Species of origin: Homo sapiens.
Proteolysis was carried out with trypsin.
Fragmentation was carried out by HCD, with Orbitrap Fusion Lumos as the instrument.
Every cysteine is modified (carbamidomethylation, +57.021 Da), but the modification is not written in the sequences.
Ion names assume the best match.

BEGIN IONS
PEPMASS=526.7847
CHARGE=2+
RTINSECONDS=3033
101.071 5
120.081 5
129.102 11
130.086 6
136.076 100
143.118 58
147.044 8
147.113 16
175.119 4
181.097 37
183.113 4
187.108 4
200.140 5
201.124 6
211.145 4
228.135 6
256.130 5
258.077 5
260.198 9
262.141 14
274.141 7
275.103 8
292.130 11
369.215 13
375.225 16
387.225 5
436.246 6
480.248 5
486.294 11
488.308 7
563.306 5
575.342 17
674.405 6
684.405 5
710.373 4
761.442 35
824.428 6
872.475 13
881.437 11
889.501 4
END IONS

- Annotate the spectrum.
  147.113 [y1 +K], 262.141 [y2 +D], 375.225 [y3 +L], 488.308 [y4 +L], 575.342 [y5 +S], 674.405 [y6 +V], 761.442 [y7 +S], 889.501 [y8 +Q], 292.130 [b2 +YQ], 129.102 [y1-H2O], 130.086 [y1-NH3], 872.475 [y8-NH3], 436.246 [y8-H2O++], 275.103 [b2-NH3], 183.113 [internal-SL-H2O], 187.108 [internal-SV], 201.124 [internal-SL], 256.130 [internal-SVS-H2O], 274.141 [internal-SVS], 387.225 [internal-SVSL], 101.071 [immonium Q], 136.076 [immonium Y]

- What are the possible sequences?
  YQSVSLLDK
Match probability: 0.99

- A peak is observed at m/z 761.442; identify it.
  The ion y7 gives the peak at m/z 761.442; it corresponds to the last 7 residues (SVSLLDK), charge 1+.

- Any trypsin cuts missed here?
  No site was missed.